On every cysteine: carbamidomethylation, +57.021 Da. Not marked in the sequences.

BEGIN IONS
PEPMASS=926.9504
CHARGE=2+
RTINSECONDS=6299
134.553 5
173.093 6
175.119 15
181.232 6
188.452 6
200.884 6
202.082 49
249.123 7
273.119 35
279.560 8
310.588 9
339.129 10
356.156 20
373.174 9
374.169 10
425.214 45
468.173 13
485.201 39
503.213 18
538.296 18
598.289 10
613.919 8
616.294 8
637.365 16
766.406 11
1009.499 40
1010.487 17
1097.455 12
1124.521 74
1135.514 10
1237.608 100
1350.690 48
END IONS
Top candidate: SNATEILDNEEVLSYR
Conf.: confident, 99%
Mods: none | Chemical formula: C78H125N21O31 | Theoretical neutral mass: 1851.8850 Da | Mass error: +0.7 ppm | Cleavages seen: 12 of 15 | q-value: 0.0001 | Order not fixed by the main ion series: S1-N2, N9-E10, S14-Y15
Ion assignments:
  173.093 int(AT)
  175.119 y1
  202.082 b2
  273.119 b3
  356.156 b4-H2O
  374.169 b4
  425.214 y3
  485.201 b5-H2O
  503.213 b5
  538.296 y4
  598.289 b6-H2O
  616.294 b6
  637.365 y5
  766.406 y6
  1009.499 y8
  1124.521 y9
  1237.608 y10
  1350.690 y11

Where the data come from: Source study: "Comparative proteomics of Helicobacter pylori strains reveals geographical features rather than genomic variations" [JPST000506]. Digestion enzyme: trypsin.